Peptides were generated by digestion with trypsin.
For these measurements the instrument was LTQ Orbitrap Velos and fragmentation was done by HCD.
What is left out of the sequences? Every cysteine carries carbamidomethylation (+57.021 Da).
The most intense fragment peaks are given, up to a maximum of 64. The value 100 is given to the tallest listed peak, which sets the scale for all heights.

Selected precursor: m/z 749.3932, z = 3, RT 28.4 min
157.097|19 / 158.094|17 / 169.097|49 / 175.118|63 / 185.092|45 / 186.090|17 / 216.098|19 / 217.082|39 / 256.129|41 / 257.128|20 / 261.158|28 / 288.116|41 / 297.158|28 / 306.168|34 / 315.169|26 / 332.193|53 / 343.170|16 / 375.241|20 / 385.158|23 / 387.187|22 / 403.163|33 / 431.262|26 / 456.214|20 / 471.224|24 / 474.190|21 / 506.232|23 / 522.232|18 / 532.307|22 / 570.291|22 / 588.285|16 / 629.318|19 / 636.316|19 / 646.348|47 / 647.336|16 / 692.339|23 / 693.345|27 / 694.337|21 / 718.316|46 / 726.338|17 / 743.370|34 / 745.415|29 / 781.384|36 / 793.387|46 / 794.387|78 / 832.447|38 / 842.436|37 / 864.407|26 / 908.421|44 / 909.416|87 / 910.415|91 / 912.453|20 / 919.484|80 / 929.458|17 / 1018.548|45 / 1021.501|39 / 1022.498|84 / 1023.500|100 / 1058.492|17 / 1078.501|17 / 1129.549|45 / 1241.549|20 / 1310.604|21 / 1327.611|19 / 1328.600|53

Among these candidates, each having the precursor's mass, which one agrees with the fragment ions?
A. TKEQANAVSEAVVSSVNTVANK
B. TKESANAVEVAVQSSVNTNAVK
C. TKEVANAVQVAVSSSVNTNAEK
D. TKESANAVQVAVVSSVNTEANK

Result: A, TKEQANAVSEAVVSSVNTVANK.

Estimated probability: 99%
Explained peaks: 261.158 y2, 288.116 int SEA, 315.169 y3-NH3, 332.193 y3, 387.187 int AVSE, 431.262 y4, 532.307 y5, 629.318 y6-NH3, 646.348 y6, 726.338 b7-NH3, 743.370 b7, 745.415 y7, 832.447 y8, 842.436 b8, 912.453 b9-NH3, 919.484 y9, 929.458 b9, 1018.548 y10, 1058.492 b10, 1129.549 b11